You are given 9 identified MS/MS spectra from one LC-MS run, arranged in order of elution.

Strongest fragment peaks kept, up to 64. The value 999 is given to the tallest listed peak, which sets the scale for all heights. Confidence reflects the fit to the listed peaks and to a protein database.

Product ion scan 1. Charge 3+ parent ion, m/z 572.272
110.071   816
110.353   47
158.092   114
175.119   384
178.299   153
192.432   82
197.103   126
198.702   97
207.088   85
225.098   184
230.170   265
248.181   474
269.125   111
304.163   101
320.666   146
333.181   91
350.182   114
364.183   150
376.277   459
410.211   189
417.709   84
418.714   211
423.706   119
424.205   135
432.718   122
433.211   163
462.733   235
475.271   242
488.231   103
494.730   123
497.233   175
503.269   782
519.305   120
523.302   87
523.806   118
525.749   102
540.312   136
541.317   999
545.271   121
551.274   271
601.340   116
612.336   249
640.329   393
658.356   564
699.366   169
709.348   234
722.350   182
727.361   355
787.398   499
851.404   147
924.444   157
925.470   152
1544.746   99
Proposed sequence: (+229.16)-GSEHSHEGM(+15.99)LTER 99%
Elemental formula: C66[13C]4H112N21[15N]O26S; Calculated monoisotopic mass: 1713.7943 Da; Backbone bonds with an ion: 8 of 12; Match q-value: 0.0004; Species: Mus musculus
Labelled peaks:
y1: 175.119
y2: 304.163
y6: 722.350
y7: 851.404
y8^2: 494.730
b3: 503.269
b4: 640.329
b4^2: 320.666
b5: 727.361
b5^2: 364.183
b6^2: 432.718
b7^2: 497.233
b8^2: 525.749
y1-NH3: 158.092
y6-CH4SO: 658.356
y7-CH4SO: 787.398
y8-CH4SO^2: 462.733
b5-H2O: 709.348
b6-H2O^2: 423.706
b7-H2O^2: 488.231
a3: 475.271
a4: 612.336
a5: 699.366
int. HS-CO: 197.103
int. HS-H2O: 207.088
int. HS: 225.098
imm. H: 110.071
cleaved tag: 230.170

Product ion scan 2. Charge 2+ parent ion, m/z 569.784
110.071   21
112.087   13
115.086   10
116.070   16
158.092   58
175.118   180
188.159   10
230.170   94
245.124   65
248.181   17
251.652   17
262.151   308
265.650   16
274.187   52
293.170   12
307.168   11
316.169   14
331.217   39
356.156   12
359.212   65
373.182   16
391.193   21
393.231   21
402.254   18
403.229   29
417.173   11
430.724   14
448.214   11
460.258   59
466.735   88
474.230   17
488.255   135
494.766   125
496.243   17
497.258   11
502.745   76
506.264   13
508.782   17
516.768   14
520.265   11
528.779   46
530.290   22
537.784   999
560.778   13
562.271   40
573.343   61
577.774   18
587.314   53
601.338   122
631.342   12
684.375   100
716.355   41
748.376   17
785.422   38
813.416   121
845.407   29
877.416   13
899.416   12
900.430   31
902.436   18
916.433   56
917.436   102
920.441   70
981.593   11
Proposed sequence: (+229.16)-EELM(+15.99)ESR 99%
Elemental formula: C43[13C]4H80N11[15N]O18S; Calculated monoisotopic mass: 1137.5539 Da; Backbone bonds with an ion: 6 of 6; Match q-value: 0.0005
Labelled peaks:
y1: 175.118
y2: 262.151
y3: 391.193
b1: 359.212
b2: 488.255
b3: 601.338
b4: 748.376
b5: 877.416
y1-NH3: 158.092
y2-NH3: 245.124
y3-H2O: 373.182
y4-CH4SO: 474.230
y5-CH4SO: 587.314
y6-CH4SO: 716.355
b4-CH4SO: 684.375
b5-CH4SO: 813.416
a1: 331.217
a2: 460.258
a3: 573.343
prec-CH4SO^2: 537.784
prec-H2O^2: 560.778
imm. R-NH3: 112.087
cleaved tag: 230.170

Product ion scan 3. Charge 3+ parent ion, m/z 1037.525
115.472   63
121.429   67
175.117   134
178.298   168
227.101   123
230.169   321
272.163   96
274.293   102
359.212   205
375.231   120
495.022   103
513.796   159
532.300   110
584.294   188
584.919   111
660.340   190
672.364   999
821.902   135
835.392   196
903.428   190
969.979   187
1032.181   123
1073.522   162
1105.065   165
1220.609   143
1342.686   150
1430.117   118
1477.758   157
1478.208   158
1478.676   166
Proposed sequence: (+229.16)-ETAEQDRPSPNNTVGLVGQTDAPEVTR 90%
Elemental formula: C126[13C]4H213N38[15N]O49; Calculated monoisotopic mass: 3109.5479 Da; Backbone bonds with an ion: 10 of 26; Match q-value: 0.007; Species: Mus musculus
Labelled peaks:
y1: 175.117
y3: 375.231
y6: 672.364
y10: 1073.522
y13: 1342.686
b1: 359.212
b4: 660.340
b6: 903.428
b13^2: 835.392
b16^2: 969.979
y5-NH3: 584.294
int. PE: 227.101
cleaved tag: 230.169

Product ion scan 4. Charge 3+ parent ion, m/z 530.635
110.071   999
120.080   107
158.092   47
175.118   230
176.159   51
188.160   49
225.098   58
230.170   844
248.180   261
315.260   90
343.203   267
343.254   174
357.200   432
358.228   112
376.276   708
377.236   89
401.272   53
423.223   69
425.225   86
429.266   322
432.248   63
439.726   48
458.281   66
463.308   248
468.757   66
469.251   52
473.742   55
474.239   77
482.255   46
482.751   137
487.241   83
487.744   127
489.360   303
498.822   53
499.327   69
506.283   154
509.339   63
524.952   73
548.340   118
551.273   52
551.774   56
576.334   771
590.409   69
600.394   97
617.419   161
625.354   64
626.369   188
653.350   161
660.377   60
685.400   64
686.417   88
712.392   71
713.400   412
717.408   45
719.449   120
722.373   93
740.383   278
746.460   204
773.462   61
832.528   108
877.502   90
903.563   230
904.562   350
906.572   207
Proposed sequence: (+229.16)-QAFHMEQLK(+229.16) 99%
Elemental formula: C66[13C]8H118N16[15N]2O18S; Calculated monoisotopic mass: 1588.8801 Da; Backbone bonds with an ion: 8 of 8; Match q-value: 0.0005
Labelled peaks:
y1: 376.276
y2: 489.360
y3: 617.419
y4: 746.460
y5: 877.502
b1: 358.228
b2: 429.266
b3: 576.334
b4: 713.400
b4^2: 357.200
b6^2: 487.241
b7^2: 551.273
y3-NH3: 600.394
a2: 401.272
a3: 548.340
a4: 685.400
imm. H: 110.071
imm. F: 120.080
cleaved tag: 230.170
b7^2 isotope: 551.774

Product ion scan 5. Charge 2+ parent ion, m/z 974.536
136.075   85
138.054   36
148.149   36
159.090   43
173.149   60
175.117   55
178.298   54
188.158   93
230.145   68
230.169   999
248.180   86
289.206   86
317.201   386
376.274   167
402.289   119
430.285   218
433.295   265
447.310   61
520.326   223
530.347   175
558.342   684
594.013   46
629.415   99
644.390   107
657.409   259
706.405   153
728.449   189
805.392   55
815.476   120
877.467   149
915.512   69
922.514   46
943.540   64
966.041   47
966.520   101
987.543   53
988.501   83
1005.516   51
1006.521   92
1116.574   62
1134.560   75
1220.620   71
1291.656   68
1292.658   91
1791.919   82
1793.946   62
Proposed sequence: (+229.16)-SLQVASQQGNWSGK(+229.16) 99%
Elemental formula: C79[13C]8H140N22[15N]2O26; Calculated monoisotopic mass: 1947.0580 Da; Backbone bonds with an ion: 12 of 13; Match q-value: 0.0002; Species: Mus musculus
Labelled peaks:
y1: 376.274
y2: 433.295
y3: 520.326
y4: 706.405
y6: 877.467
y7: 1005.516
y9: 1220.620
y10: 1291.656
b1: 317.201
b2: 430.285
b3: 558.342
b4: 657.409
b5: 728.449
b6: 815.476
b7: 943.540
y7-NH3: 988.501
y8-NH3: 1116.574
a1: 289.206
a2: 402.289
a3: 530.347
a4: 629.415
imm. W: 159.090
cleaved tag: 230.169
y10 isotope: 1292.658

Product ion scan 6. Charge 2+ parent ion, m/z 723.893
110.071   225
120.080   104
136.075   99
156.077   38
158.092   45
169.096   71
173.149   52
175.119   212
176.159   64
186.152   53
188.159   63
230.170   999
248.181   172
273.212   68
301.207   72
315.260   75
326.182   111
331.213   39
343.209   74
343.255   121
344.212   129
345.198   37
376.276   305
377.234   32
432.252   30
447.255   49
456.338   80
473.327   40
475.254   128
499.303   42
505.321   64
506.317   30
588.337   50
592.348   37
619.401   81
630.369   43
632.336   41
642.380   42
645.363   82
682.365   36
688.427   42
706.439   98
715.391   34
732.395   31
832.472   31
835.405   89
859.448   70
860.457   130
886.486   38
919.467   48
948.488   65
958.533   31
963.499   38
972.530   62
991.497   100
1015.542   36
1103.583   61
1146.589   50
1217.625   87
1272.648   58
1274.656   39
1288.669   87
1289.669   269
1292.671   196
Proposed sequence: (+229.16)-NMLGSQMLPAR 99%
Elemental formula: C58[13C]4H108N17[15N]O17S2; Calculated monoisotopic mass: 1445.7686 Da; Backbone bonds with an ion: 9 of 10; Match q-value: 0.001; Species: Mus musculus
Labelled peaks:
y1: 175.119
y3: 343.209
y6: 715.391
y8: 859.448
y9: 972.530
y10: 1103.583
b1: 344.212
b2: 475.254
b3: 588.337
b4: 645.363
b5: 732.395
b6: 860.457
b7: 991.497
b10: 1272.648
y1-NH3: 158.092
y3-NH3: 326.182
a2: 447.255
a7: 963.499
cleaved tag: 230.170

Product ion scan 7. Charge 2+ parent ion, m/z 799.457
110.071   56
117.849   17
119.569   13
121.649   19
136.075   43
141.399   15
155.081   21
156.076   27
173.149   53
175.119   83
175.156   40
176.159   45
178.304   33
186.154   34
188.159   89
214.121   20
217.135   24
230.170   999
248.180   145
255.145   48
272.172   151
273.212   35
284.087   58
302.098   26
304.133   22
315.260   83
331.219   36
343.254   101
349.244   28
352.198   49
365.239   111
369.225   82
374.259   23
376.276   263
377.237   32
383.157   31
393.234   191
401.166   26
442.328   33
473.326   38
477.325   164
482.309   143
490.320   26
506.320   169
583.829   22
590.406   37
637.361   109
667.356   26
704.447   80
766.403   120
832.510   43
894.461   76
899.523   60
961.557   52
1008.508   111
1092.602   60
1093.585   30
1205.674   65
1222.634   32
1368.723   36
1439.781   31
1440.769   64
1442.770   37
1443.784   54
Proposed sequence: (+229.16)-YLMEQNITK(+229.16) 99%
Elemental formula: C66[13C]8H122N14[15N]2O20S; Calculated monoisotopic mass: 1596.8951 Da; Backbone bonds with an ion: 8 of 8; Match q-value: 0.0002; Species: Mus musculus
Labelled peaks:
y1: 376.276
y2: 477.325
y3: 590.406
y4: 704.447
y5: 832.510
y6: 961.557
y7: 1092.602
y8: 1205.674
b1: 393.234
b2: 506.320
b3: 637.361
b4: 766.403
b5: 894.461
b6: 1008.508
b8: 1222.634
a1: 365.239
imm. Y: 136.075
cleaved tag: 230.170

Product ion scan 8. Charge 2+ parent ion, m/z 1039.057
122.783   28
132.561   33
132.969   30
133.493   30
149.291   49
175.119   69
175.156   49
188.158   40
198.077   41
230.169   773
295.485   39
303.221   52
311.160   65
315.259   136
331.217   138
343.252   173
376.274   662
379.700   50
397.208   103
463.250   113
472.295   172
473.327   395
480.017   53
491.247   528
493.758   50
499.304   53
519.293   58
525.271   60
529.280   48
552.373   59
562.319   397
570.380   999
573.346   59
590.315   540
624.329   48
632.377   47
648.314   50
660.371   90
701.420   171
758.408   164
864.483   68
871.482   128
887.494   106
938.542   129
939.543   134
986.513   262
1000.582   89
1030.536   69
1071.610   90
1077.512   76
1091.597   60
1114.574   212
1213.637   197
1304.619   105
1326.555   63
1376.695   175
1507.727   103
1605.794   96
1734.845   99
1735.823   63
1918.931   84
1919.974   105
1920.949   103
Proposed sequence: (+229.16)-TC(+57.02)VPALDAGVYMPPK(+229.16) 90%
Elemental formula: C88[13C]8H155N19[15N]2O25S2; Calculated monoisotopic mass: 2076.1154 Da; Backbone bonds with an ion: 12 of 14; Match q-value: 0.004; Species: Mus musculus
Labelled peaks:
y1: 376.274
y2: 473.327
y3: 570.380
y4: 701.420
y5: 864.483
b1: 331.217
b2: 491.247
b3: 590.315
b5: 758.408
b6: 871.482
b7: 986.513
b9: 1114.574
b10: 1213.637
b11: 1376.695
y3-H2O: 552.373
a1: 303.221
a2: 463.250
a3: 562.319
int. PALD: 397.208
cleaved tag: 230.169

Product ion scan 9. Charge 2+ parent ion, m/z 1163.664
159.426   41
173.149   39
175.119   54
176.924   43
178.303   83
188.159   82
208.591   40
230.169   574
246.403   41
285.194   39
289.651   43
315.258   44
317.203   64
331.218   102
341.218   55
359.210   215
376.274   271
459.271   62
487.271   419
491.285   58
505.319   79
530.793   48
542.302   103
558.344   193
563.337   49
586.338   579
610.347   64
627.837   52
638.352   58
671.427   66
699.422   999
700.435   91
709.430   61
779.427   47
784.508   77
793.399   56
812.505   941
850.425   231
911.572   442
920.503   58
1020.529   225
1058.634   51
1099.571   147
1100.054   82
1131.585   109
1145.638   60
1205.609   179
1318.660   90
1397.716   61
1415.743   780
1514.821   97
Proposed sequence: (+229.16)-EQVLLVPLGQGLGC(+57.02)QEK(+229.16) 99%
Elemental formula: C97[13C]8H178N24[15N]2O30S; Calculated monoisotopic mass: 2325.3132 Da; Backbone bonds with an ion: 12 of 16; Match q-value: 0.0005; Species: Mus musculus
Labelled peaks:
y1: 376.274
y2: 505.319
y4: 793.399
y5: 850.425
y7: 1020.529
y9: 1205.609
y11: 1415.743
y12: 1514.821
b1: 359.210
b2: 487.271
b3: 586.338
b4: 699.422
b5: 812.505
b6: 911.572
a1: 331.218
a2: 459.271
a3: 558.344
a4: 671.427
a5: 784.508
int. QVL: 341.218
cleaved tag: 230.169

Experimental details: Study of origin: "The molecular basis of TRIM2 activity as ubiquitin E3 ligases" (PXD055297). The study's record names Homo sapiens and Mus musculus. Sample details: method: TMT isobaric labelling, high pH reversed-phase fractionation, nanoLC-MS/MS DDA; fraction: fraction 3. The protein sample was treated with trypsin for digestion. Fragmentation method: HCD.